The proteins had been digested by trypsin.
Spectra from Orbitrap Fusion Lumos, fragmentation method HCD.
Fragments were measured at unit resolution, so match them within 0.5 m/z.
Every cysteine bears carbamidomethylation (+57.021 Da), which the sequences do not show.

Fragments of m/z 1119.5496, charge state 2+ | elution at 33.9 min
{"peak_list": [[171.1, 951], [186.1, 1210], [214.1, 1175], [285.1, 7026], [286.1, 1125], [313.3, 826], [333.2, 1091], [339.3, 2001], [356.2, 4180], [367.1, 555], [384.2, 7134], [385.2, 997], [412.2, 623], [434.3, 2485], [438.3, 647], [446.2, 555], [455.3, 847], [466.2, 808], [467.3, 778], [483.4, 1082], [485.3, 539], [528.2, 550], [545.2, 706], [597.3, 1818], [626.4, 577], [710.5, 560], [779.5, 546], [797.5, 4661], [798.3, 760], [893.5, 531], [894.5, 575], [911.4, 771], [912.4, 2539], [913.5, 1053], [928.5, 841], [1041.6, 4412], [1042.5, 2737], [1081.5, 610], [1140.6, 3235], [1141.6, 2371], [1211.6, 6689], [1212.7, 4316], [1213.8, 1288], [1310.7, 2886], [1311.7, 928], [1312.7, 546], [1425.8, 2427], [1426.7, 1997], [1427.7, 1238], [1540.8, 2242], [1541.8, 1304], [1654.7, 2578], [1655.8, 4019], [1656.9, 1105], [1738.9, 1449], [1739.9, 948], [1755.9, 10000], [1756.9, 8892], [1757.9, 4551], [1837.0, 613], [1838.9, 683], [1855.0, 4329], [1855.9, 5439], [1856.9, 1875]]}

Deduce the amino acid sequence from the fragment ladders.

With m/z 1119.5496 and charge 2+, the precursor has a neutral mass of 2237.085 Da.

y ions read from the C-terminal end; the starting point is water plus a proton (19.018):
y? 333.2: +314.2 = a mass that would fit K/Q + W
y? 434.3: +101.1 = T
y? 597.3: +163.0 = Y
y? 710.5: +113.2 = L/I
y? 797.5: +87.0 = S
y? 912.4: +114.9 = D
y? 1041.6: +129.2 = E
y? 1140.6: +99.0 = V
y? 1211.6: +71.0 = A
y? 1310.7: +99.1 = V
y? 1425.8: +115.1 = D
y? 1540.8: +115.0 = D
y? 1654.7: +113.9 = N
y? 1755.9: +101.2 = T
y? 1855.0: +99.1 = V
Beyond the last y ion, up to the whole peptide (MH+): 383.1 = a stretch that the mass alone does not identify

In the b series, reading runs from the N-terminus and begins at a proton (1.007):
b2 171.1: +170.1 = a mass that would fit A + V, or G + L/I
b3 285.1: +114.0 = N
b4 384.2: +99.1 = V
b5 483.4: +99.2 = V
b? 928.5: +445.1 = a stretch that the mass alone does not identify

What the steps support is [170.1 Da]NVVTNDDVAVEDSLYT[314.2 Da]; they leave the rest open. L = Leu or Ile.

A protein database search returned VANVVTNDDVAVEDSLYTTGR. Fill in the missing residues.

VA weighs 170.106, for the gap of 170.1.
TGR weighs 314.170, for the gap of 314.2.
Whole peptide: calculated 2237.081 Da, measured 2237.085.

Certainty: 99%
Assignments: [(171.1, "b2"), (214.1, "y2-H2O"), (285.1, "b3"), (333.2, "y3"), (356.2, "a4"), (367.1, "b4-NH3"), (384.2, "b4"), (385.2, "b4 isotope"), (434.3, "y4"), (455.3, "a5"), (466.2, "b5-NH3"), (483.4, "b5"), (597.3, "y5"), (710.5, "y6"), (779.5, "y7-H2O"), (797.5, "y7"), (798.3, "y7 isotope"), (894.5, "y8-H2O"), (911.4, "b9-NH3"), (912.4, "y8"), (913.5, "y8 isotope"), (928.5, "b9"), (1041.6, "y9"), (1042.5, "y9 isotope"), (1081.5, "b11-NH3"), (1140.6, "y10"), (1141.6, "y10 isotope"), (1211.6, "y11"), (1212.7, "y11 isotope"), (1310.7, "y12"), (1311.7, "y12 isotope"), (1425.8, "y13"), (1426.7, "y13 isotope"), (1540.8, "y14"), (1541.8, "y14 isotope"), (1654.7, "y15"), (1738.9, "y16-NH3"), (1739.9, "y16-NH3 isotope"), (1755.9, "y16"), (1756.9, "y16 isotope"), (1837.0, "y17-H2O"), (1855.0, "y17"), (1855.9, "y17 isotope")]